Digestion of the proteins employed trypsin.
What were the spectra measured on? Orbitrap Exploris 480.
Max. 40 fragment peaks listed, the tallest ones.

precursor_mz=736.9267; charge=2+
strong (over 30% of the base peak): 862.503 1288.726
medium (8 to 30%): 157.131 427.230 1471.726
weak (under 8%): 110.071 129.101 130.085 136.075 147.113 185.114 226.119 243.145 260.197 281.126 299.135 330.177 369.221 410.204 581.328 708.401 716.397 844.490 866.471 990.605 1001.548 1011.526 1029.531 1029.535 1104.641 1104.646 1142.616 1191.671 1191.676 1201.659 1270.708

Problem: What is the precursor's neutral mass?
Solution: 1471.839 Da, where the mass equals 2 times (m/z − 1.00728).

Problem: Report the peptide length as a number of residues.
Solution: It has 14 residues.

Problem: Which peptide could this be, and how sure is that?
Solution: AIPSNKPLASAYIK - very high, 99%

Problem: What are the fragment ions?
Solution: 129.101 -> y1-18, 130.085 -> y1-17, 136.075 -> immonium Y, 147.113 -> y1, 157.131 -> a2, 243.145 -> int NK, 260.197 -> y2, 281.126 -> int PSN-18, 299.135 -> int PSN, 330.177 -> int SNK, 427.230 -> int PSNK, 581.328 -> y5, 708.401 -> b7, 844.490 -> y8-18, 862.503 -> y8, 990.605 -> y9, 1104.641 -> y10, 1191.671 -> y11, 1270.708 -> y12-18, 1288.726 -> y12

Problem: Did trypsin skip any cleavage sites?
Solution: The peptide contains none.

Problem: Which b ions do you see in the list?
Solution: b7.

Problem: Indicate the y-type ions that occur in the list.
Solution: y1, y2, y5, y8, y9, y10, y11 and y12.